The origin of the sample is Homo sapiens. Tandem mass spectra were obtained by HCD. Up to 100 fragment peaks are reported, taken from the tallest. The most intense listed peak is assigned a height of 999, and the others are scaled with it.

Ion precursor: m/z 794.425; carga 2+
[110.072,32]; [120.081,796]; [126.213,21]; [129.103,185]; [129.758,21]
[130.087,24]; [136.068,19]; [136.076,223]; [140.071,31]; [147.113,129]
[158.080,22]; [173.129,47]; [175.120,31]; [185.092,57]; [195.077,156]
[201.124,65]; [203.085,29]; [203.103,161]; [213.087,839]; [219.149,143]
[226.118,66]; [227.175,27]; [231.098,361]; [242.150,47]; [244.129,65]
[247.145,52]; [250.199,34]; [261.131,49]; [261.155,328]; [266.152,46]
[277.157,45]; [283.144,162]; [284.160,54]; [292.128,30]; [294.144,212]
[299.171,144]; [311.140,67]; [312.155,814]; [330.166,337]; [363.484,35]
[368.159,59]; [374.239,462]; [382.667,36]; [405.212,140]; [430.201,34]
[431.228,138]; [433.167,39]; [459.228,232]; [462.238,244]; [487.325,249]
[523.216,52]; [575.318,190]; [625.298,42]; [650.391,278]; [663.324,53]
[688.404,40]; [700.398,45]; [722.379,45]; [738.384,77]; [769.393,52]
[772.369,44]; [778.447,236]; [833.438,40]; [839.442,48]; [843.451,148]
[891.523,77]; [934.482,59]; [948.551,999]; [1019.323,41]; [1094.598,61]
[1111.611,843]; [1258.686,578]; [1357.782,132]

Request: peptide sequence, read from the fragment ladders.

The neutral mass of the precursor (m/z 794.425, 2+) is 1586.835 Da.

We read the y series from the C-terminus, starting from water plus a proton (19.018):
y1 147.113: +128.095 = K
y2 261.155: +114.042 = N
y3 374.239: +113.084 = L/I
y4 487.325: +113.086 = L/I
y5 650.391: +163.066 = Y
y6 778.447: +128.056 = Q
y7 891.523: +113.076 = L/I
y8 948.551: +57.028 = G
y9 1111.611: +163.060 = Y
y10 1258.686: +147.075 = F
Step from the final y ion to the whole peptide (MH+): 329.16 = a gap, left open

The b series goes from the N-terminus, and its starting value is a proton (1.007):
b2 231.098: +230.091 = a gap, perhaps E + T, or M + V
b3 330.166: +99.068 = V

Result: [230.091 Da]VFYGLQYLLNK, incomplete where a mass is shown. I and L are not distinguished.

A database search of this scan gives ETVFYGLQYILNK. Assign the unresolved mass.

Gap 230.091 -> ET (230.090)
Total: 1586.834 Da calculated, 1586.835 Da from the precursor.

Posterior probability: 99%
Peak assignments:
ion	m/z
y1	147.113
y2	261.155
y3	374.239
y4	487.325
y5	650.391
y6	778.447
y7	891.523
y8	948.551
y9	1111.611
y10	1258.686
b2	231.098
b3	330.166
y1-H2O	129.103
y1-NH3	130.087
y2-NH3	244.129
y9-NH3	1094.598
b2-H2O	213.087
b3-H2O	312.155
b4-H2O	459.228
a2	203.103
int. TV-CO	173.129
int. TV	201.124
int. VF-CO	219.149
int. IL	227.175
int. LQ	242.150
int. VF	247.145
int. YI	277.157
int. FY-CO	283.144
int. QY	292.128
int. GLQ	299.171
int. FY	311.140
int. FYG	368.159
int. LQY	405.212
int. YGLQ	462.238
Imm-F	120.081
Imm-Y	136.076